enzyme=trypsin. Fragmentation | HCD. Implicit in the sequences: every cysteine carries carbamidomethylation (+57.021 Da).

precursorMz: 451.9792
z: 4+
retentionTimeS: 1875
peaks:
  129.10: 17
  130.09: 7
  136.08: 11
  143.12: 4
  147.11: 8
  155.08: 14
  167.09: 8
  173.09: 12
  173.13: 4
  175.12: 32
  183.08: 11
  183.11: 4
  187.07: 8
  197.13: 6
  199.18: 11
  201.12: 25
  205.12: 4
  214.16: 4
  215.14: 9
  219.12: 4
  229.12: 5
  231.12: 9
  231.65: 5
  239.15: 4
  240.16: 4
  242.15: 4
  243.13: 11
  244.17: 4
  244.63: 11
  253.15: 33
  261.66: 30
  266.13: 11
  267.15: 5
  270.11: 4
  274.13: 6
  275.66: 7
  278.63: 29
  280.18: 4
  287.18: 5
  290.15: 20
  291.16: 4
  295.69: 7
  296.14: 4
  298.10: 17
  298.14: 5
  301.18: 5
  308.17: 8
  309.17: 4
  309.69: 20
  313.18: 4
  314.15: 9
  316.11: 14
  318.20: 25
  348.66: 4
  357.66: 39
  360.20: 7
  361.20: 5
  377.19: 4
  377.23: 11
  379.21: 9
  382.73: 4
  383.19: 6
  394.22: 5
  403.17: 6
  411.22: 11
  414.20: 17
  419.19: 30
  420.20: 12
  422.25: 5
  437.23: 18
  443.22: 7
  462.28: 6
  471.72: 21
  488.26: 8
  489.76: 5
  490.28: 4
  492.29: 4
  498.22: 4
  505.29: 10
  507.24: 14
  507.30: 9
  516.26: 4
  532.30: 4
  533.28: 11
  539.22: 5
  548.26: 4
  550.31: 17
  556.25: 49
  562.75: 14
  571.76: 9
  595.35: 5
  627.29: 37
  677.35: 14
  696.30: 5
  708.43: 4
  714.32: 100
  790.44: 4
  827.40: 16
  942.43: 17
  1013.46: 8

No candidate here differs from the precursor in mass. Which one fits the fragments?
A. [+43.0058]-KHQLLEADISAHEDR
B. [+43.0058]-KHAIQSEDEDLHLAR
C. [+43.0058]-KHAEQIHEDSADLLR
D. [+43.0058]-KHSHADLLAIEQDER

It's A: [+43.0058]-KHQLLEADISAHEDR. Matched b and y ions per candidate: 22 for A, 2 for B, 2 for C and 4 for D.

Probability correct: 99%
Fragment ions: [(175.12, "y1 +R"), (290.15, "y2 +D"), (419.19, "y3 +E"), (556.25, "y4 +H"), (278.63, "y4(2+)"), (627.29, "y5 +A"), (314.15, "y5(2+)"), (714.32, "y6 +S"), (357.66, "y6(2+)"), (827.40, "y7 +I"), (414.20, "y7(2+)"), (942.43, "y8 +D"), (471.72, "y8(2+)"), (1013.46, "y9 +A"), (507.24, "y9(2+)"), (571.76, "y10(2+) +E"), (309.17, "b2 +[+43.0058]-KH"), (437.23, "b3 +Q"), (219.12, "b3(2+)"), (550.31, "b4 +L"), (275.66, "b4(2+)"), (489.76, "b8(2+)"), (539.22, "y4-NH3"), (696.30, "y6-H2O"), (348.66, "y6-H2O(2+)"), (562.75, "y10-H2O(2+)"), (291.16, "b2-H2O"), (420.20, "b3-NH3"), (532.30, "b4-H2O"), (533.28, "b4-NH3"), (267.15, "b4-NH3(2+)"), (173.13, "IS-CO internal"), (183.11, "IS-H2O internal"), (187.07, "AD internal"), (201.12, "IS internal"), (214.16, "QL-CO internal"), (215.14, "LE-CO internal"), (229.12, "DI internal"), (242.15, "QL internal"), (243.13, "LE internal"), (266.13, "HQ internal"), (296.14, "SAH internal"), (298.10, "EAD-H2O internal"), (316.11, "EAD internal"), (379.21, "HQL internal"), (492.29, "HQLL internal")]